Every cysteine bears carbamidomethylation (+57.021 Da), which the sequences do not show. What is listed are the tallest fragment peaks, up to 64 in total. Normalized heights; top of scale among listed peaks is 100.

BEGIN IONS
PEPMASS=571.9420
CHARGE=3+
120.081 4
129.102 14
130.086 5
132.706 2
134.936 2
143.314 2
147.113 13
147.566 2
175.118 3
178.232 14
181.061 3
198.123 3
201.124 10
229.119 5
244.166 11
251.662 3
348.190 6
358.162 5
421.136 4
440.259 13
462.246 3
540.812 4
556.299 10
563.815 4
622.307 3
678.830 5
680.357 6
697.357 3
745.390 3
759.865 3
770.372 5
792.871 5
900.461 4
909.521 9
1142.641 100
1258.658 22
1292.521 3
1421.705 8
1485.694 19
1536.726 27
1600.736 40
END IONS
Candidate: LDEIRNEM(ox)TTFSNK [probable]
Chemical formula: C71H116N20O27S
Calculated mass: 1712.8039 Da
Precursor mass error: +0.1 ppm
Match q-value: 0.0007
Observed mass: 1712.804 Da
Order not fixed by the main ion series: I4-M8, T9-F11, S12-N13
Matched peaks:
mz,ion
147.113,y1
348.190,y3
697.357,y6
678.830,y11(2+)
1485.694,y12
1600.736,y13
229.119,b2
358.162,b3
129.102,y1-H2O
130.086,y1-NH3
1421.705,y12-CH4SO
1536.726,y13-CH4SO
201.124,a2
120.081,F immonium

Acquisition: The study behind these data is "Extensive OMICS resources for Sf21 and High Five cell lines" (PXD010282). Species listed for the study: Spodoptera frugiperda and Trichoplusia ni. Sample conditions: strain: High Five; material: cells; extract: tryptic peptides, high pH reversed-phase prefractionated; method: MaxQuant Andromeda peak list, HCD FTMS. The proteins were cleaved with trypsin. Fragment m/z values are singly charged equivalents where a charge could be assigned, and as recorded otherwise.